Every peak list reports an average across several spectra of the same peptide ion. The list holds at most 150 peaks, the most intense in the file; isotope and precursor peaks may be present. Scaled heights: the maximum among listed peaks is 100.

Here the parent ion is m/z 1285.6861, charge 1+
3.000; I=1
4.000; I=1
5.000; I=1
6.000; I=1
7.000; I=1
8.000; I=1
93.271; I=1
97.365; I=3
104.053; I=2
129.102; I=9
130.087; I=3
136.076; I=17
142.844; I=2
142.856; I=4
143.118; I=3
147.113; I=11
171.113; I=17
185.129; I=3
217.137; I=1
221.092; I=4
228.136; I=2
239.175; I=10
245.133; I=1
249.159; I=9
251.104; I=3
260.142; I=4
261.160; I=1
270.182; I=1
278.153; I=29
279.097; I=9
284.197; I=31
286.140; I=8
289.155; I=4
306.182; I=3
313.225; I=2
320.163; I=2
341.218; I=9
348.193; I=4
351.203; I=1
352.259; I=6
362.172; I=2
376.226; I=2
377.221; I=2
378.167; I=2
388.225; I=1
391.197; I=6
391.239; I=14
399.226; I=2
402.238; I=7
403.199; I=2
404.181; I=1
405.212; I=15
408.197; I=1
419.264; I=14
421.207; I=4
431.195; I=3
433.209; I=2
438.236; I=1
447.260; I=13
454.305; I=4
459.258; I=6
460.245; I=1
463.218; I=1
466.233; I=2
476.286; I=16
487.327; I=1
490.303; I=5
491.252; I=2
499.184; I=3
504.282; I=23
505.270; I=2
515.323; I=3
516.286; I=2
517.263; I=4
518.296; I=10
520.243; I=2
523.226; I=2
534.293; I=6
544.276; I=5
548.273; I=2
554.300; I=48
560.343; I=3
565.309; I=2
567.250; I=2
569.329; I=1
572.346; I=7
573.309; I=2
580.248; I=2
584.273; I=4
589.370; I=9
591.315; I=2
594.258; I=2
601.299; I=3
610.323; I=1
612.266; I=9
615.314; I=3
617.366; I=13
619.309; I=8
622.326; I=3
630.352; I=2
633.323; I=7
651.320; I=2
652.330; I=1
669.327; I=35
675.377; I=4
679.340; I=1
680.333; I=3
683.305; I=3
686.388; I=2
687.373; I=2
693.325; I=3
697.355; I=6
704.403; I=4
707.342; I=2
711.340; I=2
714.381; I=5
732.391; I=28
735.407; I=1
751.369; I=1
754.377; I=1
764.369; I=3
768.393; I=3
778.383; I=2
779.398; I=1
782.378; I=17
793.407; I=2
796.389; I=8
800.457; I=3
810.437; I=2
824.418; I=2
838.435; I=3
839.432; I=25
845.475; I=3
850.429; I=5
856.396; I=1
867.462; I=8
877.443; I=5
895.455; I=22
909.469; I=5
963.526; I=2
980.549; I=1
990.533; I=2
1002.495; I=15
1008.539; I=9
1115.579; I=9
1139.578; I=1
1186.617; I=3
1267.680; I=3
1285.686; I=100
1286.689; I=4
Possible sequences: {"VALYGIDYLMK": 0.99}
Mods: none
Intensity explained: 66%
Backbone bonds with an ion: 10 of 10
Labelled peaks:
y1 +K 147.113
y2 +M 278.153
y3 +L 391.239
y4 +Y 554.300
y5 +D 669.327
y7 +GI 839.432
y8 +Y 1002.495
y9 +L 1115.579
y10 +A 1186.617
b2 +VA 171.113
b3 +L 284.197
b4 +Y 447.260
b5 +G 504.282
b6 +I 617.366
b7 +D 732.391
b8 +Y 895.455
b9 +L 1008.539
b10 +M 1139.578
y1-H2O 129.102
y2-H2O 260.142
y5-H2O 651.320
b7-H2O 714.381
b8-H2O 877.443
b9-H2O 990.533
a2 143.118
a4 419.264
a5 476.286
a6 589.370
a7 704.403
a8 867.462
a9 980.549
parent-H2O 1267.680
parent 1285.686
internal AL 185.129
internal LM-CO 217.137
internal YG 221.092
internal LM 245.133
internal DY-CO 251.104
internal DY 279.097
internal GID 286.140
internal ALY 348.193
internal ALYG 405.212
internal YLM 408.197
internal IDYL 505.270
internal DYLM 523.226
imm(M) 104.053
imm(Y) 136.076
y5-H2O 13C 652.330
parent 13C 1286.689

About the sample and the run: This one is from Escherichia coli. Spectra were acquired by HCD fragmentation.